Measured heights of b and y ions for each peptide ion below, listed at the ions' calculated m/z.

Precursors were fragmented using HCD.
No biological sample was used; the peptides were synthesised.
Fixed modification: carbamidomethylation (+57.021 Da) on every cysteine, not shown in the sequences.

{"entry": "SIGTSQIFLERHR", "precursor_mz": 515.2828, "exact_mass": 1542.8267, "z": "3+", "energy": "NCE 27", "data": [[175.119, 2, "y1"], [201.123, 8, "b2"], [234.643, 1, "y3^2+"], [258.145, 1, "b3"], [312.178, 1, "y2"], [359.193, 1, "b4"], [429.241, 1, "y6^2+"], [468.279, 1, "y3"], [485.783, 1, "y7^2+"], [549.812, 1, "y8^2+"], [593.328, 5, "y9^2+"], [643.852, 5, "y10^2+"], [672.363, 100, "y11^2+"], [728.905, 1, "y12^2+"]]}

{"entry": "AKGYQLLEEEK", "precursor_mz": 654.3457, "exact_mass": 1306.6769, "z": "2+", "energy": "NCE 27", "data": [[147.113, 11, "y1"], [200.139, 34, "b2"], [257.161, 3, "b3"], [276.155, 14, "y2"], [405.198, 7, "y3"], [420.224, 4, "b4"], [452.250, 1, "b8^2+"], [534.241, 11, "y4"], [548.283, 3, "b5"], [618.827, 29, "y10^2+"], [647.325, 13, "y5"], [661.367, 6, "b6"], [760.409, 16, "y6"], [774.451, 6, "b7"], [888.467, 15, "y7"], [903.493, 6, "b8"], [1032.536, 13, "b9"], [1051.531, 11, "y8"], [1108.552, 100, "y9"], [1161.579, 9, "b10"]]}

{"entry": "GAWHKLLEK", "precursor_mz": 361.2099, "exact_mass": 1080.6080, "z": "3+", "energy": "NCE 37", "data": [[129.066, 49, "b2"], [147.113, 100, "y1"], [276.155, 47, "y2"], [315.145, 1, "b3"], [347.195, 1, "b6^2+"], [384.242, 44, "y6^2+"], [389.239, 46, "y3"], [403.737, 2, "b7^2+"], [477.282, 3, "y7^2+"], [502.324, 48, "y4"], [512.801, 1, "y8^2+"], [580.299, 4, "b5"], [630.419, 31, "y5"], [693.383, 2, "b6"], [767.477, 14, "y6"], [806.467, 1, "b7"]]}

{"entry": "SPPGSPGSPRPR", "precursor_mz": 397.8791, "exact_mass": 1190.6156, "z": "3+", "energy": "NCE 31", "data": [[175.119, 2, "y1"], [185.092, 9, "b2"], [263.166, 1, "y4^2+"], [272.172, 2, "y2"], [282.145, 1, "b3"], [306.682, 1, "y5^2+"], [335.193, 1, "y6^2+"], [339.166, 1, "b4"], [383.720, 14, "y7^2+"], [427.236, 7, "y8^2+"], [455.746, 16, "y9^2+"], [460.733, 1, "b10^2+"], [504.273, 100, "y10^2+"], [525.326, 2, "y4"], [552.799, 1, "y11^2+"], [580.273, 1, "b7"], [612.358, 1, "y5"], [669.379, 1, "y6"], [766.432, 4, "y7"], [853.464, 1, "y8"], [910.485, 2, "y9"]]}

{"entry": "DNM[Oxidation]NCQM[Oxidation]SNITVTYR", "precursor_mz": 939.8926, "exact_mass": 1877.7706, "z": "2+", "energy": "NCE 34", "data": [[175.119, 28, "y1"], [230.077, 15, "b2"], [338.182, 27, "y2"], [377.113, 18, "b3"], [439.230, 100, "y3"], [491.155, 8, "b4"], [538.298, 30, "y4"], [639.346, 69, "y5"], [651.186, 8, "b5"], [752.430, 19, "y6"], [866.473, 17, "y7"], [953.505, 37, "y8"], [1100.541, 12, "y9"], [1228.599, 8, "y10"], [1388.630, 3, "y11"]]}